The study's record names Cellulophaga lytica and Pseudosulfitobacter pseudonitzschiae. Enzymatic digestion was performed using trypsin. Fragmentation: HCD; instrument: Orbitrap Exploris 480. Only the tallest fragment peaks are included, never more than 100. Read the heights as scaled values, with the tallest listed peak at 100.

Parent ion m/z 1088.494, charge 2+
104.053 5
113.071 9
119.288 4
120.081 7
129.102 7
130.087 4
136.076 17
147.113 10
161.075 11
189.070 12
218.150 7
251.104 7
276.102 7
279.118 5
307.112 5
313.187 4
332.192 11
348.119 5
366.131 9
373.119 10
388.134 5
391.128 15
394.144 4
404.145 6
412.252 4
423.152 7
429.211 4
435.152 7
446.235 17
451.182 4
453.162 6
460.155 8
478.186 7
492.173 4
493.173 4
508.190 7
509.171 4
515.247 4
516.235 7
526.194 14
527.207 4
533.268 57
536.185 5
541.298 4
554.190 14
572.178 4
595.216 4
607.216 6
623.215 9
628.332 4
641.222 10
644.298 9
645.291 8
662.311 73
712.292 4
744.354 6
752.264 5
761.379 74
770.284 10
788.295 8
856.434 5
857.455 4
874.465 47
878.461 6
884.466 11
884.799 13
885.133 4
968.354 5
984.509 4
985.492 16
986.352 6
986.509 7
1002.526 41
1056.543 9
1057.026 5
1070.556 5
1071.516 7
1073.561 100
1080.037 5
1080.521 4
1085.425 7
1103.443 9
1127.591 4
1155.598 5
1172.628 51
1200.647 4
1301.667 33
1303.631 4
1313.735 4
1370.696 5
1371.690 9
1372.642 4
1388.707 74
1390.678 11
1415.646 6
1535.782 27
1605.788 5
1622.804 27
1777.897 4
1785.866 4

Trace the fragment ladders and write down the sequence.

A precursor at m/z 1088.494 with charge 2+ means a neutral mass of 2174.973 Da.

y series | from C-terminus | start H2O + H+ (19.018):
y1 147.113: +128.095 = K
y2 218.150: +71.037 = A
y3 332.192: +114.042 = N
y4 446.235: +114.043 = N
y5 533.268: +87.033 = S
y6 662.311: +129.043 = E
y7 761.379: +99.068 = V
y8 874.465: +113.086 = L/I
y9 1002.526: +128.061 = Q
y10 1073.561: +71.035 = A
y11 1172.628: +99.067 = V
y12 1301.667: +129.039 = E
y13 1388.707: +87.040 = S
y14 1535.782: +147.075 = F
y15 1622.804: +87.022 = S
y16 1785.866: +163.062 = Y
End of the y ladder to MH+: 390.11 = a stretch of undetermined residues

Series: b; read from: N-terminus; start: a proton (1.007):
b2 189.070: +188.063 = a gap, perhaps G + M, or S + T
b3 276.102: +87.032 = S
b4 391.128: +115.026 = D
b5 554.190: +163.062 = Y
b6 641.222: +87.032 = S
b7 788.295: +147.073 = F
b? 1103.443: +315.148 = a stretch of undetermined residues

Together the steps give <gap 188.063>SDYSFSEVAQLVESNNAK, with each open stretch written as its mass. L is written for L/I.

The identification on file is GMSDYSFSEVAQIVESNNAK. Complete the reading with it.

188.063 Da is GM, whose residues add up to 188.062.
The whole peptide comes to 2174.979 Da, against 2174.973 measured.

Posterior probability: 90%
Explained peaks: 1073.561 -> y10, 1388.707 -> y13, 761.379 -> y7, 662.311 -> y6, 533.268 -> y5, 1172.628 -> y11, 874.465 -> y8, 1002.526 -> y9, 1301.667 -> y12, 1622.804 -> y15, 1535.782 -> y14, 136.076 -> imm. Y, 446.235 -> y4, 985.492 -> y9-NH3, 391.128 -> b4, 526.194 -> a5, 554.190 -> b5, 189.070 -> b2, 332.192 -> y3, 161.075 -> a2, 641.222 -> b6, 770.284 -> b7-H2O, 373.119 -> b4-H2O, 147.113 -> y1, 366.131 -> internal SDY, 623.215 -> b6-H2O, 1371.690 -> y13-NH3, 644.298 -> y6-H2O, 1103.443 -> b10, 1056.543 -> y10-NH3, 788.295 -> b7, 645.291 -> y6-NH3, 129.102 -> y1-H2O, 218.150 -> y2, 516.235 -> y5-NH3, 251.104 -> internal YS, 120.081 -> imm. F, 1085.425 -> b10-H2O, 276.102 -> b3, 744.354 -> y7-NH3, 986.352 -> b9-H2O, 453.162 -> internal SDYS, 536.185 -> b5-H2O, 104.053 -> imm. M, 1370.696 -> y13-H2O, 348.119 -> internal SDY-H2O, 1155.598 -> y11-NH3, 1605.788 -> y15-NH3, 984.509 -> y9-H2O, 130.087 -> y1-NH3, 1785.866 -> y16, 451.182 -> internal SFSE, 313.187 -> internal AQI, 429.211 -> y4-NH3